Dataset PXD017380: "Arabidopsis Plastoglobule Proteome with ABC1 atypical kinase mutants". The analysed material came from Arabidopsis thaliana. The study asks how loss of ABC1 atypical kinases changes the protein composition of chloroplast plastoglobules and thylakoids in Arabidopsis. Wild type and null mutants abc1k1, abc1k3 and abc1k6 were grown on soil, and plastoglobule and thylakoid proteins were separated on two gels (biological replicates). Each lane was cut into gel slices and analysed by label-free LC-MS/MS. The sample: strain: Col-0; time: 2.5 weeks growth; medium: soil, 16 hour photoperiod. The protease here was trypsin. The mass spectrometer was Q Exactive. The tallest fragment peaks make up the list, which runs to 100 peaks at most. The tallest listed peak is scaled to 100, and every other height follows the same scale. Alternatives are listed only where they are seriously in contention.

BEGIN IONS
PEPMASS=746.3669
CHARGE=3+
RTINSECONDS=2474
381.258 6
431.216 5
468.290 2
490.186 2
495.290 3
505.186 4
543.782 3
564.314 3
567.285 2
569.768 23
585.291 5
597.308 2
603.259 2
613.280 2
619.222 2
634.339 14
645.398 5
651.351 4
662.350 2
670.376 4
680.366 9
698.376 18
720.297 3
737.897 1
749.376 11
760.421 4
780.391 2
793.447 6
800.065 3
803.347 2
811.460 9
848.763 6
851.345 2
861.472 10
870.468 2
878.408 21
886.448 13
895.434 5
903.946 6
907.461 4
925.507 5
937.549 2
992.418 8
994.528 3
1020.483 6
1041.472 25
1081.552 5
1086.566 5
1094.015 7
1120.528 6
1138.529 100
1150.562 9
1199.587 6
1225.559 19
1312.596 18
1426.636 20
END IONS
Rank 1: LTESPGLINSSPYEDGWMIK
Match probability: 0.99
Modifications: none; Elemental formula: C100H153N23O33S; Calculated mass: 2236.0722 Da; Error: +3.0 ppm; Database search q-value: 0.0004; Observed mass: 2236.079 Da; Order not shown by the fragments: L1-S4, P5-G6, G16-K20
Fragment assignments: 431.216 (b4); 567.285 (b6-H2O); 569.768 (y9++); 585.291 (b6); 613.280 (y10++); 634.339 (y5); 670.376 (a7); 680.366 (b7-H2O); 698.376 (b7); 749.376 (y6); 793.447 (b8-H2O); 811.460 (b8); 878.408 (y7); 895.434 (y16-NH3++); 903.946 (y16++); 925.507 (b9); 994.528 (b10-H2O); 1041.472 (y8); 1081.552 (b11-H2O); 1120.528 (y9-H2O); 1138.529 (y9); 1225.559 (y10); 1312.596 (y11); 1426.636 (y12)